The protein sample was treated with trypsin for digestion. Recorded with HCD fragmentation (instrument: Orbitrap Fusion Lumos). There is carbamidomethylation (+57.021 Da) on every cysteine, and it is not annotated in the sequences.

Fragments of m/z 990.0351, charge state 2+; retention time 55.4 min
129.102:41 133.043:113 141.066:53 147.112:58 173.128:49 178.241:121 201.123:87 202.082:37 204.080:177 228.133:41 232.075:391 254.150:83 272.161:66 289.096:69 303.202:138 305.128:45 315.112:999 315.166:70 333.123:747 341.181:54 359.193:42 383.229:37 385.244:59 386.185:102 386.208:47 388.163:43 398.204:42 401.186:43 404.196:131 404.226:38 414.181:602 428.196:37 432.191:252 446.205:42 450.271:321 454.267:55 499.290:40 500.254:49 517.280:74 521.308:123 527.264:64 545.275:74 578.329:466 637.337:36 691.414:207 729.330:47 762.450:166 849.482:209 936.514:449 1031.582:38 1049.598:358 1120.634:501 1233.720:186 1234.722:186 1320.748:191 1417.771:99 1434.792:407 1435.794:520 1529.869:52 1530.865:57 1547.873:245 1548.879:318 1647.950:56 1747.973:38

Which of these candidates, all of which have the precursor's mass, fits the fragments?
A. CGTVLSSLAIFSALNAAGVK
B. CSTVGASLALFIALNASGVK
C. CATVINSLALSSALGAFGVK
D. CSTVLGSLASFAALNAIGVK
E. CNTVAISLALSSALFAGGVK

Answer C: CATVINSLALSSALGAFGVK.

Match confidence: very strong, 99%
Peak assignments:
147.11: y1
303.20: y3
450.27: y4
521.31: y5
578.33: y6
691.41: y7
762.45: y8
849.48: y9
936.51: y10
1049.60: y11
1120.63: y12
1233.72: y13
1320.75: y14
1434.79: y15
1547.87: y16
232.08: b2
333.12: b3
432.19: b4
545.28: b5
129.10: y1-18
1031.58: y11-18
1417.77: y15-17
1529.87: y16-18
1530.87: y16-17
315.11: b3-18
414.18: b4-18
527.26: b5-18
729.33: b7-17
133.04: a1
204.08: a2
305.13: a3
404.20: a4
517.28: a5
173.13: internal TV-28
201.12: internal TV
202.08: internal NS
228.13: internal IN
254.15: internal ATV-18
272.16: internal ATV
315.17: internal INS
359.19: internal ALSS
385.24: internal ATVI
1234.72: y13 isotope
1435.79: y15 isotope
1548.88: y16 isotope